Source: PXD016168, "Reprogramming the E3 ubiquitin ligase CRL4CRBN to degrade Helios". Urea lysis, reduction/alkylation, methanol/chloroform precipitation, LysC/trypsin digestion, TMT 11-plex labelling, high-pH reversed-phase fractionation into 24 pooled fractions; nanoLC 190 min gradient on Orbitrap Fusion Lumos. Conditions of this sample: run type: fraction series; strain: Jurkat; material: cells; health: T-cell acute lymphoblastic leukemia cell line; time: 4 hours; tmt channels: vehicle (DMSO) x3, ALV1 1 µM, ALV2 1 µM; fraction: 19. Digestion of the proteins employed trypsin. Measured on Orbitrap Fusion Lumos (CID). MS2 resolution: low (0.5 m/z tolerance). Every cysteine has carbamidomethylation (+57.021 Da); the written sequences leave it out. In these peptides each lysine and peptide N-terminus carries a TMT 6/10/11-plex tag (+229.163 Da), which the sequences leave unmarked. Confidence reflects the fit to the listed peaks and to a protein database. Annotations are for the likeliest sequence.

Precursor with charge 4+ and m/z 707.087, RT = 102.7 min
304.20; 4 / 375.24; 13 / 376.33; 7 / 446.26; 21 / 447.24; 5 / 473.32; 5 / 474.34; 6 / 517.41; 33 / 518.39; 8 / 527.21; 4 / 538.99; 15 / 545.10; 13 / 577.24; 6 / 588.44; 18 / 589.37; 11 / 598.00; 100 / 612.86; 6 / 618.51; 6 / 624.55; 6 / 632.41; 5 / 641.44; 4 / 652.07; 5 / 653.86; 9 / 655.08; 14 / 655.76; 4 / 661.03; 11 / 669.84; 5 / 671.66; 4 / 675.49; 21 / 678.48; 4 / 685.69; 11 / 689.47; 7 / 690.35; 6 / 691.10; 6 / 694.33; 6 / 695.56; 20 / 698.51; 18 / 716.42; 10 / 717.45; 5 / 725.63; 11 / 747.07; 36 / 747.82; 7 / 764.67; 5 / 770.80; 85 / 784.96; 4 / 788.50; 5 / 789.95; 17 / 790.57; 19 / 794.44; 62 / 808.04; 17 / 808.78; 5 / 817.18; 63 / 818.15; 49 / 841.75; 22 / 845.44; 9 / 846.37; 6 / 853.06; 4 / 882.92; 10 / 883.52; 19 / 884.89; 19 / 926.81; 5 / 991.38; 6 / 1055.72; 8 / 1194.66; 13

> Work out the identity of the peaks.
y2 +ER (304.20); y3 +A (375.24); y4 +A (446.26); y5 +A (517.41); y6 +A (588.44); y7 +Q (716.42); y8 +E (845.44); y11++ +WSE (624.55); y15++ (853.06); b10++ (725.63); b11++ +E (789.95); b12++ +W (882.92); b15++ +SEE (1055.72); b16+++ +Q (747.07); b17+++ +A (770.80); b18+++ +A (794.44); b20+++ +AA (841.75); y4 M+1 (447.24); y5 M+1 (518.39); y7 M+1 (717.45); y8 M+1 (846.37)

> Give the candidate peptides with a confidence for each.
{"VFHHNAWDNVEWSEEQAAAAER": "99%"}

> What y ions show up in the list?
y2, y3, y4, y5, y6, y7, y8, y11 and y15.